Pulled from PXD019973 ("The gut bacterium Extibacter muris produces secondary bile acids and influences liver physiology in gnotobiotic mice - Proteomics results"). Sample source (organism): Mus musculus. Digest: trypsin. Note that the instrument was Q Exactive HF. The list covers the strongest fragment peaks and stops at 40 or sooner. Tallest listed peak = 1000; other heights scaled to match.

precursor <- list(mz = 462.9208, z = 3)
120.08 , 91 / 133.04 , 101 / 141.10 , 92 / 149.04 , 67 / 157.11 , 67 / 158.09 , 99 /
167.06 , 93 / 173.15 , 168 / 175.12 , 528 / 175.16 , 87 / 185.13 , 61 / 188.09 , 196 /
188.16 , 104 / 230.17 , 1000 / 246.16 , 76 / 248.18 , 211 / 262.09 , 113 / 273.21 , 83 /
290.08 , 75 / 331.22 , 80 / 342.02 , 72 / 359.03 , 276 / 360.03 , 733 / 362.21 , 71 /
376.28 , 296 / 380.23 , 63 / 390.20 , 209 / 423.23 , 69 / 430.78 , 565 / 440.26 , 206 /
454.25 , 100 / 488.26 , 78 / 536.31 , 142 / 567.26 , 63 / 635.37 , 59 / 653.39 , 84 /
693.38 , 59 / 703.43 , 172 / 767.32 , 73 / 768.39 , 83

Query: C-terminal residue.
That is arginine (R).

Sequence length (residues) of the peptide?
Length: 11 residues.

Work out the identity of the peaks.
175.12  y(1) +R
246.16  y(2) +A
440.26  y(4) +PP
653.39  y(6) +GR
390.20  b(1) +(tmt)-C(cam)
157.11  y(1)-H2O
158.09  y(1)-NH3
423.23  y(4)-NH3
693.38  y(7)-NH3
362.21  a(1)
133.04  imm C(cam)
230.17  intact tag

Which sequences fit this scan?
(tmt)-C(cam)VSTGGRPPAR
Certainty: firm